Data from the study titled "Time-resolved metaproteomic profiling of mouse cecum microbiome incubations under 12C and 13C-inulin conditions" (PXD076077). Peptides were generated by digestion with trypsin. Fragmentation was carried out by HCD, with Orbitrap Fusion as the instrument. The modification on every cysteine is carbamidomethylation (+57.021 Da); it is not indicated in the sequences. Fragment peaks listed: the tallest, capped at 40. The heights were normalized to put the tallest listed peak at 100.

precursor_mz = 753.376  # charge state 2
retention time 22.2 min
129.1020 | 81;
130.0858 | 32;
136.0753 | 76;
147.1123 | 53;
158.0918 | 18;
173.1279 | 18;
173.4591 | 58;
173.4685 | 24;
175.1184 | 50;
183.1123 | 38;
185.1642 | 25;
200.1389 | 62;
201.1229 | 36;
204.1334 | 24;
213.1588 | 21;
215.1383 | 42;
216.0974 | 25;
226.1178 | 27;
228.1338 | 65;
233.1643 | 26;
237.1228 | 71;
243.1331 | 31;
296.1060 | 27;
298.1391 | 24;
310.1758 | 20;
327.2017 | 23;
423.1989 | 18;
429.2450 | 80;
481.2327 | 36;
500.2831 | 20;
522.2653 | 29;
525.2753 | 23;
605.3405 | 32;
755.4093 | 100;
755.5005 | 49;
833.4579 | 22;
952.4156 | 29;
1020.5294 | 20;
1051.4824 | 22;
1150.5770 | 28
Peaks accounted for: {"y1": 147.1123, "y2": 204.1334, "y4": 429.2450, "y5": 500.2831, "y8": 952.4156, "y9": 1051.4824, "b2": 228.1338, "b3": 327.2017, "y1-H2O": 129.1020, "y1-NH3": 130.0858, "b3-NH3": 310.1758, "a2": 200.1389, "int EAP": 298.1391, "imm(Y)": 136.0753}
Best hit: QVVQVYCEAPQGK 99%
Elemental formula: C65H104N18O21S
Share of listed intensity explained: 41%
Cleavages seen: 8 of 12
Measured neutral mass: 1504.737 Da